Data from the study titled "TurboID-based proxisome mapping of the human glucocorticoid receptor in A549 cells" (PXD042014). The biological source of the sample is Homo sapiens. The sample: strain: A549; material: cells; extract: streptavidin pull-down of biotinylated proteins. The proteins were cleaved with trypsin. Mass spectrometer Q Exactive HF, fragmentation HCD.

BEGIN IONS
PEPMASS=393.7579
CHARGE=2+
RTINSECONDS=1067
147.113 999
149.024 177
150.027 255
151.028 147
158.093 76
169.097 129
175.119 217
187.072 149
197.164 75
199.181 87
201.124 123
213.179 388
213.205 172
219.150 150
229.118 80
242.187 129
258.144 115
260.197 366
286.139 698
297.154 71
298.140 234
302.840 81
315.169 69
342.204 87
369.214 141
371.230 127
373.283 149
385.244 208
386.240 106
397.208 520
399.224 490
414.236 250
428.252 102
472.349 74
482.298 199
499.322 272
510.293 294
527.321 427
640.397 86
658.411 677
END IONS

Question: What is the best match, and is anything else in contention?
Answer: ADKVLLK
P(correct): 98%

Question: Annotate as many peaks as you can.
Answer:
mz,ion
147.113,y1
397.208,b4-NH3
527.321,b5
260.197,y2
510.293,b5-NH3
499.322,a5
414.236,b4
298.140,b3-NH3
385.244,precursor-NH3++
187.072,b2
373.283,y3
242.187,y2-H2O
386.240,a4
640.397,b6
472.349,y4
297.154,b3-H2O
315.169,b3